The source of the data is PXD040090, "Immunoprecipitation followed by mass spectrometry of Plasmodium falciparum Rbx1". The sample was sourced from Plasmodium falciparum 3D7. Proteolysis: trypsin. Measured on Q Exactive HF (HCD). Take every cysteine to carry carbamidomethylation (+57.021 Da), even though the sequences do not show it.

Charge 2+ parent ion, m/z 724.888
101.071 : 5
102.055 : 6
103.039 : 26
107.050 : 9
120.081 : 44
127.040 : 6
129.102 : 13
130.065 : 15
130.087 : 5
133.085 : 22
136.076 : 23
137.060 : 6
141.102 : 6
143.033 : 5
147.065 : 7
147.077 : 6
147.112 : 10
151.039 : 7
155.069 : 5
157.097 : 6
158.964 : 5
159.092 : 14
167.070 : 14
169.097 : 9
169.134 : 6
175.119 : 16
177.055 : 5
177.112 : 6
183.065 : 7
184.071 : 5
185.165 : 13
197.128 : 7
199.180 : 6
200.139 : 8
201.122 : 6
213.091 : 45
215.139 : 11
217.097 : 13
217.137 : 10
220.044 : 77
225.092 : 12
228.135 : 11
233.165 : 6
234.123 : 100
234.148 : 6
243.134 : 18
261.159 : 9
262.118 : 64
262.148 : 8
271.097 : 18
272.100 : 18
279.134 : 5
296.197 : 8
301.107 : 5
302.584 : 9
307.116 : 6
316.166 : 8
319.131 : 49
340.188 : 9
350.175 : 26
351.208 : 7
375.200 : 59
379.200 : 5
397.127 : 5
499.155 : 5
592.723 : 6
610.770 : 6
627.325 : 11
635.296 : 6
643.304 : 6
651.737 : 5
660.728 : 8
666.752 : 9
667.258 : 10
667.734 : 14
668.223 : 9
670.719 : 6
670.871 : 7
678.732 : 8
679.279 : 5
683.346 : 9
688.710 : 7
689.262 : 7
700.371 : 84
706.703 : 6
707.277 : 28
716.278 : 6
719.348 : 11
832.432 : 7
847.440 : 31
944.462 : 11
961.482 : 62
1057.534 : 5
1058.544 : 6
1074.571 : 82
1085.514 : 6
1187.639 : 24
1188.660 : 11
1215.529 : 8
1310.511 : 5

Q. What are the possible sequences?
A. NFILNFPNNLSR, probability 99%

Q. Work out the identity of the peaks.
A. y1 (175.119), y2 (262.148), y6 (700.371), y7 (847.440), y8 (961.482), y9 (1074.571), b2 (262.118), b3 (375.200), y6-NH3 (683.346), y8-NH3 (944.462), y9-NH3 (1057.534), a2 (234.123), Imm-F (120.081), y9-NH3 M+1 (1058.544)